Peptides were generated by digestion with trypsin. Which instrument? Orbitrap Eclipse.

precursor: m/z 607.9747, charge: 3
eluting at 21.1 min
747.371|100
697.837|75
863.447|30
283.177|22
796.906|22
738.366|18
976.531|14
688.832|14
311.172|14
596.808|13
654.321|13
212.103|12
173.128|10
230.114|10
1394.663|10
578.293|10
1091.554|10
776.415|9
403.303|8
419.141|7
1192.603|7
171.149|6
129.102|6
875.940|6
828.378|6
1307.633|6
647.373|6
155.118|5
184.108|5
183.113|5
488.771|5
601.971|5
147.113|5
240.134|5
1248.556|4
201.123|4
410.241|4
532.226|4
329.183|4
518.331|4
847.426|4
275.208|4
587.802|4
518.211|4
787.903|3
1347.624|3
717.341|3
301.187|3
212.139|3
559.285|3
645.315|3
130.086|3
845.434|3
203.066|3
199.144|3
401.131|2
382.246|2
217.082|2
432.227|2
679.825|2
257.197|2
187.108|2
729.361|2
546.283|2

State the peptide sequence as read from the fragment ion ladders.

The uncharged mass of the precursor at m/z 607.9747 (3+) is 1820.902 Da.

y series (read from the C-terminus; start 19.018, water plus a proton):
y1 147.113: +128.095 = K
y2 275.208: +128.095 = K
y3 403.303: +128.095 = K
y4 518.331: +115.028 = D
y5 647.373: +129.042 = E
y6 776.415: +129.042 = E
y7 863.447: +87.032 = S
y8 976.531: +113.084 = L/I
y9 1091.554: +115.023 = D
y10 1192.603: +101.049 = T
y11 1307.633: +115.030 = D
y12 1394.663: +87.030 = S
Going from the last y ion to the whole peptide (MH+): 427.25 = residues left unassigned

b series, reading in from the N-terminus, initial value a proton (1.007):
b(n) 230.114: +229.107 = a gap, perhaps Q + T
b(n) 329.183: +99.069 = V

The complement of y 1394.663 lies 99.07 from b 329.183: V

Result: (229.107 Da)VVSDTDLSEEDKKK, incomplete where a mass is shown. L = Leu or Ile.

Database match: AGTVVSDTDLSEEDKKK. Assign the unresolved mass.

229.107 Da is AGT, whose residues add up to 229.106.
Peptide mass: 1820.900 Da (calculated).

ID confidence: 99%
Fragment annotation:
y1-H2O	129.102
y1-NH3	130.086
y1	147.113
internal VV-CO	171.149
internal TV-CO	173.128
internal TV-H2O	183.113
internal VS	187.108
internal VV	199.144
internal TV	201.123
internal SD	203.066
b3-H2O	212.103
internal DT	217.082
b3	230.114
y2-H2O	257.197
y2	275.208
a4	301.187
b4-H2O	311.172
b4	329.183
y3	403.303
b5-H2O	410.241
internal SDTD	419.141
y7(2+)	432.227
y8(2+)	488.771
y4	518.331
y9(2+)	546.283
y10-H2O(2+)	587.802
y10(2+)	596.808
precursor-H2O(3+)	601.971
y11-H2O(2+)	645.315
y5	647.373
y11(2+)	654.321
y12-H2O(2+)	688.832
y12(2+)	697.837
y13-H2O(2+)	738.366
y13(2+)	747.371
y6	776.415
y14-H2O(2+)	787.903
y14(2+)	796.906
b9-H2O	828.378
y7-H2O	845.434
y15(2+)	847.426
y7	863.447
y16(2+)	875.940
y8	976.531
y9	1091.554
y10	1192.603
y11	1307.633
y12	1394.663